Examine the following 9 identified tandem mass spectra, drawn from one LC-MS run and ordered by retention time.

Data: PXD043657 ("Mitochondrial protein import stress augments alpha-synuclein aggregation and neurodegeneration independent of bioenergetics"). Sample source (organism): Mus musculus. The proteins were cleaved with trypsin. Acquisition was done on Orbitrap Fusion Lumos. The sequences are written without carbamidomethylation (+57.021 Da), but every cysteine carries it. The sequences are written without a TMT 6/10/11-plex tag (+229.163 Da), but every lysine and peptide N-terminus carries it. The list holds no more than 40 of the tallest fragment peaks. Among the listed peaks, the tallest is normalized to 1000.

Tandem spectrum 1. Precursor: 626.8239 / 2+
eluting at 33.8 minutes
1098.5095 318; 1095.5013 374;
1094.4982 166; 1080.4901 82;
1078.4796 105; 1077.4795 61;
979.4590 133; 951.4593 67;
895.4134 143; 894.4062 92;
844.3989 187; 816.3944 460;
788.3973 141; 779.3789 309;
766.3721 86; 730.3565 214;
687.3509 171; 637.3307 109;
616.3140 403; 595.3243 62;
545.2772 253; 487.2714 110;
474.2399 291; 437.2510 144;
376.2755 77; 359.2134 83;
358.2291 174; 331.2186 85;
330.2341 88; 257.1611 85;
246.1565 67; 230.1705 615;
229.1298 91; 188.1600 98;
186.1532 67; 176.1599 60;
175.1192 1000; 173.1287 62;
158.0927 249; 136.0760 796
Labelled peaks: 175.1192 [y1+], 437.2510 [y3+], 637.3307 [y5+], 766.3721 [y6+], 895.4134 [y7+], 358.2291 [b1+], 487.2714 [b2+], 616.3140 [b3+], 687.3509 [b4+], 816.3944 [b5+], 979.4590 [b6+], 158.0927 [y1-NH3+], 257.1611 [y2-NH3+], 330.2341 [a1+], 788.3973 [a5+], 951.4593 [a6+], 136.0760 [Y immonium], 230.1705 [tag ion]
Rank 1: QEEAEYVR
Confidence in the match: high, 99%
Probable second peptide in the scan: EDAANNYAR, 2+, precursor 626.81. Ions: 246.1565 [y2+], 474.2399 [b2+], 545.2772 [b3+], 730.3565 [b5+], 779.3789 [y7+], 844.3989 [b6+], 894.4062 [y8+]

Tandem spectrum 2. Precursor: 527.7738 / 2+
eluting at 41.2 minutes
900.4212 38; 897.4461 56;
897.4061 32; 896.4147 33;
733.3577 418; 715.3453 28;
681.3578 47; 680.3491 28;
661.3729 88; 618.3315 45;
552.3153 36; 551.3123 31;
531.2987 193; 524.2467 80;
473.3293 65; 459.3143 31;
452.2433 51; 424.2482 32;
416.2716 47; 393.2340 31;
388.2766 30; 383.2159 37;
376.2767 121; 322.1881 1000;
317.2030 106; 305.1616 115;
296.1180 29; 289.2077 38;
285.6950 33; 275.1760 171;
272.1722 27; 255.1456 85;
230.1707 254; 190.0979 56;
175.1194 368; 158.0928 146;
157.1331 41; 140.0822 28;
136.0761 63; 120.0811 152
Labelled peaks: 175.1194 [y1+], 322.1881 [y2+], 524.2467 [y4+], 317.2030 [b1+], 416.2716 [b2+], 531.2987 [b3+], 618.3315 [b4+], 733.3577 [b5+], 158.0928 [y1-NH3+], 305.1616 [y2-NH3+], 715.3453 [b5-H2O+], 289.2077 [a1+], 388.2766 [a2+], 120.0811 [F immonium], 230.1707 [tag ion]
Rank 1: SVDSDFR
Confidence in the match: high, 99%

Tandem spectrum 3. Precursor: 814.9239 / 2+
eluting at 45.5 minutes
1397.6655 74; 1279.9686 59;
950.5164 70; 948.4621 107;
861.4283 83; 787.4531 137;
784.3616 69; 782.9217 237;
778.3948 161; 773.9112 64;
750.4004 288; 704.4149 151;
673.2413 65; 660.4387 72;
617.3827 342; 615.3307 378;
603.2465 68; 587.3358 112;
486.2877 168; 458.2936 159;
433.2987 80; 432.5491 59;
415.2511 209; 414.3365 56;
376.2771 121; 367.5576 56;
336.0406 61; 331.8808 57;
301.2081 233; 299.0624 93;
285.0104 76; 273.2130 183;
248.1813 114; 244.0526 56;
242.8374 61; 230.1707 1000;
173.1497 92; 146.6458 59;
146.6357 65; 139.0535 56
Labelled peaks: 376.2771 [y1+], 433.2987 [y2+], 617.3827 [y4+], 704.4149 [y5+], 301.2081 [b1+], 415.2511 [b2+], 486.2877 [b3+], 615.3307 [b4+], 778.3948 [b5+], 787.4531 [y6-CH4SO+], 950.5164 [y7-CH4SO+], 861.4283 [b6-CH4SO+], 948.4621 [b7-CH4SO+], 273.2130 [a1+], 458.2936 [a3+], 587.3358 [a4+], 750.4004 [a5+], 782.9217 [prec-CH4SO++], 230.1707 [tag ion]
Rank 1: ANAEYM[Oxidation]SPSGK
Confidence in the match: high, 99%

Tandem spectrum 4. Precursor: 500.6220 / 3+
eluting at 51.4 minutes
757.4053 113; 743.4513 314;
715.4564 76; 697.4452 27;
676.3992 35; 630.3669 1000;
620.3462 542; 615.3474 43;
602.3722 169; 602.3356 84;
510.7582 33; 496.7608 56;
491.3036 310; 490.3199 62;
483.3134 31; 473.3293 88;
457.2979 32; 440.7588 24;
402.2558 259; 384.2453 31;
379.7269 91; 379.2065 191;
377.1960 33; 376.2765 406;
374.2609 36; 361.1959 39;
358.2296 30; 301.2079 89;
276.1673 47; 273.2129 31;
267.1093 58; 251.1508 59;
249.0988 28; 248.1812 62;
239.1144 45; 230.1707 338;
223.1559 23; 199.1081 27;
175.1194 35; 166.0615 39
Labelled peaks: 376.2765 [y1+], 491.3036 [y2+], 620.3462 [y3+], 757.4053 [y4+], 379.2065 [y4++], 301.2079 [b1+], 402.2558 [b2+], 630.3669 [b4+], 743.4513 [b5+], 440.7588 [b6++], 602.3356 [y3-H2O+], 384.2453 [b2-H2O+], 483.3134 [b3-H2O+], 273.2129 [a1+], 374.2609 [a2+], 473.3293 [a3+], 602.3722 [a4+], 715.4564 [a5+], 223.1559 [int(LH-CO)], 239.1144 [int(HE-CO)], 249.0988 [int(HE-H2O)], 251.1508 [int(LH)], 267.1093 [int(HE)], 230.1707 [tag ion]
Rank 1: ATVELHEDK
Confidence in the match: high, 99%

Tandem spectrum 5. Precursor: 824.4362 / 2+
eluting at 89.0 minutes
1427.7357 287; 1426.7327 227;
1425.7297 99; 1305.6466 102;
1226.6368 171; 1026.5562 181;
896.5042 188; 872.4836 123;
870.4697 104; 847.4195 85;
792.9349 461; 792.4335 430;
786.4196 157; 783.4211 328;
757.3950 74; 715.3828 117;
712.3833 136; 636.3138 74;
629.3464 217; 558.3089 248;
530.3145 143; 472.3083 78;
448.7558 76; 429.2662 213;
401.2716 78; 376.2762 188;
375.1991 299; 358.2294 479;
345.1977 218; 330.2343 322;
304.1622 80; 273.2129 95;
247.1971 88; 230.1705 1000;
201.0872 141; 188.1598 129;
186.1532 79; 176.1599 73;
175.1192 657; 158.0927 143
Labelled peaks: 175.1192 [y1+], 304.1622 [y2+], 375.1991 [y3+], 872.4836 [y8+], 358.2294 [b1+], 429.2662 [b2+], 558.3089 [b3+], 629.3464 [b4+], 847.4195 [b6+], 158.0927 [y1-NH3+], 1026.5562 [y10-CH4SO+], 1226.6368 [y12-CH4SO+], 712.3833 [b5-CH4SO+], 783.4211 [b6-CH4SO+], 896.5042 [b7-CH4SO+], 330.2343 [a1+], 401.2716 [a2+], 530.3145 [a3+], 792.4335 [prec-CH4SO++], 201.0872 [int(AE)], 230.1705 [tag ion], 792.9349 [prec-CH4SO++ iso1]
Rank 1: QAEAM[Oxidation]ALLAEAER
Confidence in the match: high, 99%

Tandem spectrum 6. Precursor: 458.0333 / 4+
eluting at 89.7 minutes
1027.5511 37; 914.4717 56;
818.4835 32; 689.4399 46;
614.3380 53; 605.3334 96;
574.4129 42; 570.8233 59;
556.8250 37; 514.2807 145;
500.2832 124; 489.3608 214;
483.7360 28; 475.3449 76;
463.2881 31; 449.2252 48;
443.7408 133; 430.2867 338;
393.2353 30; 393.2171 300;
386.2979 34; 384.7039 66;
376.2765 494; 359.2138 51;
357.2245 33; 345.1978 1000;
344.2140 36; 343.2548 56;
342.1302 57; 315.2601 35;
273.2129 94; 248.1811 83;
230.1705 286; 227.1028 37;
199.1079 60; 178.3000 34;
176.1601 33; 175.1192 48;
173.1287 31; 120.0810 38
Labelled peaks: 376.2765 [y1+], 489.3608 [y2+], 393.2171 [b4++], 914.4717 [b5+], 1027.5511 [b6+], 514.2807 [b6++], 570.8233 [b7++], 614.3380 [b8++], 384.7039 [b4-NH3++], 449.2252 [b5-NH3++], 605.3334 [b8-H2O++], 120.0810 [F immonium], 230.1705 [tag ion]
Rank 1: FRHDEIISLLK
Confidence in the match: high, 99%

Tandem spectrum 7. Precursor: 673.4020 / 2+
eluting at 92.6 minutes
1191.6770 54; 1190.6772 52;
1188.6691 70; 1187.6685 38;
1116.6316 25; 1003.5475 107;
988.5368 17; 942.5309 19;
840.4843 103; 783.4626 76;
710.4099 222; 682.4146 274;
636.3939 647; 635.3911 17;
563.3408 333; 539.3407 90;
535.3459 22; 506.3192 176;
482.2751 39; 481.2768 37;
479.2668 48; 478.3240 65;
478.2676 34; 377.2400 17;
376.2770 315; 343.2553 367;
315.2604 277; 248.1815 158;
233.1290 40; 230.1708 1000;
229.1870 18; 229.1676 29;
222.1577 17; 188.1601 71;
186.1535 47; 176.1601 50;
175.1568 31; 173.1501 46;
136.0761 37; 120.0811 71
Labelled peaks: 376.2770 [y1+], 539.3407 [y2+], 636.3939 [y3+], 783.4626 [y4+], 840.4843 [y5+], 1003.5475 [y6+], 343.2553 [b1+], 506.3192 [b2+], 563.3408 [b3+], 710.4099 [b4+], 315.2604 [a1+], 478.3240 [a2+], 535.3459 [a3+], 682.4146 [a4+], 120.0811 [F immonium], 136.0761 [Y immonium], 230.1708 [tag ion]
Rank 1: LYGFPYK
Confidence in the match: high, 99%

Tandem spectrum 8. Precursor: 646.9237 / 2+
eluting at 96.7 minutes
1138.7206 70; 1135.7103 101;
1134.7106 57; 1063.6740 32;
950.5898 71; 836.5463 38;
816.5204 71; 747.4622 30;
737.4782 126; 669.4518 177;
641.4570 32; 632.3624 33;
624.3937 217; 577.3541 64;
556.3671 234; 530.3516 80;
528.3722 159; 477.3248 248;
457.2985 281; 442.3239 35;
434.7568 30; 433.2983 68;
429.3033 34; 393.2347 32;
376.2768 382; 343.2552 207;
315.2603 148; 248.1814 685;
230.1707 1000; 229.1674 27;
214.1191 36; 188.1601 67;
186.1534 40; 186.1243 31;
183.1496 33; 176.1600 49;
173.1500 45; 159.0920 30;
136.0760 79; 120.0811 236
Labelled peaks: 376.2768 [y1+], 477.3248 [y2+], 624.3937 [y3+], 737.4782 [y4+], 836.5463 [y5+], 950.5898 [y6+], 343.2552 [b1+], 457.2985 [b2+], 556.3671 [b3+], 669.4518 [b4+], 816.5204 [b5+], 315.2603 [a1+], 429.3033 [a2+], 528.3722 [a3+], 641.4570 [a4+], 186.1243 [int(NV-CO)], 214.1191 [int(NV)], 120.0811 [F immonium], 230.1707 [tag ion]
Rank 1: LNVIFTK
Confidence in the match: high, 99%

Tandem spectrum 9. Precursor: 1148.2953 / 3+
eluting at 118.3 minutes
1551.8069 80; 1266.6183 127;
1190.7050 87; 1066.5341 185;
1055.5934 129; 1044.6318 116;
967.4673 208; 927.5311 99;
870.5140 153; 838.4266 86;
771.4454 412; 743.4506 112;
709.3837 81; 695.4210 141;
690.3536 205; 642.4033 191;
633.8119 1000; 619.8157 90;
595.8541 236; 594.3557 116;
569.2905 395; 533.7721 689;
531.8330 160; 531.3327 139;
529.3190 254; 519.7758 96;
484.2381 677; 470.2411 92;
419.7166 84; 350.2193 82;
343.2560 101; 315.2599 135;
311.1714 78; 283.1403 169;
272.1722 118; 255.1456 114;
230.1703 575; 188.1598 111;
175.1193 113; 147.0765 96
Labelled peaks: 175.1193 [y1+], 272.1722 [y2+], 695.4210 [y6+], 531.3327 [y9++], 1190.7050 [y10+], 595.8541 [y10++], 343.2560 [b1+], 529.3190 [b3+], 642.4033 [b4+], 771.4454 [b5+], 870.5140 [b6+], 927.5311 [b7+], 1055.5934 [b8+], 255.1456 [y2-NH3+], 1044.6318 [y9-NH3+], 315.2599 [a1+], 743.4506 [a5+], 283.1403 [int(PGQ)], 311.1714 [int(PVN)], 230.1703 [tag ion], 531.8330 [y9++ iso1]
Rank 1: IGELEVGQMENISPGQIIDEPIRPVNIPR
Confidence in the match: fairly high, 90%